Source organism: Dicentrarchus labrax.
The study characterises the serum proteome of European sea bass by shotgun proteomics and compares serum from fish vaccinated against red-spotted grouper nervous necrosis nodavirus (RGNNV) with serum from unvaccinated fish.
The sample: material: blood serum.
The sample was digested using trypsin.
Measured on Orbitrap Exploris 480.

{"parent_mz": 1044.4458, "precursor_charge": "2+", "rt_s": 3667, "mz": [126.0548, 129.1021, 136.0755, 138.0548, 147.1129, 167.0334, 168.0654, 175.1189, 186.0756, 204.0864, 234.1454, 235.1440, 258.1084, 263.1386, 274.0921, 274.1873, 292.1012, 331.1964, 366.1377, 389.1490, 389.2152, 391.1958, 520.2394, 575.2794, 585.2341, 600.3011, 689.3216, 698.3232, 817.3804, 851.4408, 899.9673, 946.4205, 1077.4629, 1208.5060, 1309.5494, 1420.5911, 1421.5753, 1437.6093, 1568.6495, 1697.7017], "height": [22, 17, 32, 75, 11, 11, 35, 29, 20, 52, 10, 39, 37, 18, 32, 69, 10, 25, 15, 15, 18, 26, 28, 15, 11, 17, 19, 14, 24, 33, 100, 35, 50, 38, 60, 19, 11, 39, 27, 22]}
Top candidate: YVQEMQTMMEQNADDVR (very high)
Modifications: none | Precursor error: +0.6 ppm | Bonds covered: 14 of 16 | Neutral mass: 2086.877 Da
Interpreted peaks:
mz,ion
136.0755,immonium Y
175.1189,y1
235.1440,a2
258.1084,int. QE
263.1386,b2
274.1873,y2
389.1490,int. QEM
389.2152,y3
391.1958,b3
520.2394,b4
575.2794,y5
689.3216,y6
817.3804,y7
946.4205,y8
1077.4629,y9
1208.5060,y10
1309.5494,y11
1420.5911,y12-NH3
1437.6093,y12
1568.6495,y13
1697.7017,y14